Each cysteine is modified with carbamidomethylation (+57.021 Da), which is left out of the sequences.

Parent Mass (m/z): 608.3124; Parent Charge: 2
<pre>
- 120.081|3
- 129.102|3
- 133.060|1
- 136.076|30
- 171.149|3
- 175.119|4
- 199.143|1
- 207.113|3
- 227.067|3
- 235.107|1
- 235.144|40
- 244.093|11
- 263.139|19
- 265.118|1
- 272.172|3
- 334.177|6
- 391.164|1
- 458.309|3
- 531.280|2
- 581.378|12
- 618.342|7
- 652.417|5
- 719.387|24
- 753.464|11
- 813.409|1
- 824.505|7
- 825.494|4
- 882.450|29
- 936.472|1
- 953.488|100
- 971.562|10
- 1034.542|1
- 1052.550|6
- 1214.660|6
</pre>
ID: YVAYTCGLIR (secure)
PTMs: only the fixed ones | Chemical formula: C55H86N14O15S | Precursor mass error: -1.3 ppm | Share of listed intensity explained: 76% | Cleavages seen: 7 of 9 | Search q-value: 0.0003 | Order not shown by the fragments: G7-I9
Annotation: y8+ at 953.488; a2+ at 235.144; Imm-Y at 136.076; y7+ at 882.450; y6+ at 719.387; b2+ at 263.139; y5+ at 618.342; y9+ at 1052.550; b3+ at 334.177; y1+ at 175.119; y4+ at 458.309; AY-CO internal at 207.113; y9-H2O+ at 1034.542; YT internal at 265.118; AY internal at 235.107

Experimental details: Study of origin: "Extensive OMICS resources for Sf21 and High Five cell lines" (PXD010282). Species in the dataset: Spodoptera frugiperda and Trichoplusia ni. The peptides result from digestion with trypsin. The peak lists were processed by MaxQuant, which moves fragments of known charge to their 1+ m/z.